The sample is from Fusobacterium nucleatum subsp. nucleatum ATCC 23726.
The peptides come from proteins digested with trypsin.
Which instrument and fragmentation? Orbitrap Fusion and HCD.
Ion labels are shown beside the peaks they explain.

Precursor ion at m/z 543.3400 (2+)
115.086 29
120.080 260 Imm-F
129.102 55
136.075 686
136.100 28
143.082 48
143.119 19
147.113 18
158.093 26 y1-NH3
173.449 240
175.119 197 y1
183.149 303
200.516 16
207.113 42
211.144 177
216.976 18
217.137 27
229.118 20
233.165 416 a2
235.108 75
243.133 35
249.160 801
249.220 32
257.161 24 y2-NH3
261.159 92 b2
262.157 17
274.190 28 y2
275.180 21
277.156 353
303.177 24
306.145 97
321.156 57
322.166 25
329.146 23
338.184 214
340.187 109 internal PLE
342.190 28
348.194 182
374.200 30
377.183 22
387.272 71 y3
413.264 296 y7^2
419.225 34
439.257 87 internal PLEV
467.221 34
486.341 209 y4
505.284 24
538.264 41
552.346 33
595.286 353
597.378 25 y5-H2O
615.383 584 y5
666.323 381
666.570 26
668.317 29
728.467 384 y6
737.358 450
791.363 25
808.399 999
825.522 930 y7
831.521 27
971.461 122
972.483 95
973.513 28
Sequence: IFPLEVIVR
Probability: 99%
Modifications: none | Error: +0.9 ppm | Share of listed intensity explained: 37% | Bonds covered: 7 of 8 | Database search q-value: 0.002 | Protein match: Phosphoribosylaminoimidazole-succinocarboxamide synthase (purC, Q8REV1) | Species: Fusobacterium nucleatum | Measured neutral mass: 1084.665 Da
Probable co-eluting peptide: LYAAAGAEYR [z=2] - 277.16 (b2); 338.18 (y2); 348.19 (b3); 538.26 (y4); 595.29 (y5); 666.32 (y6); 737.36 (y7); 808.40 (y8); 971.46 (y9)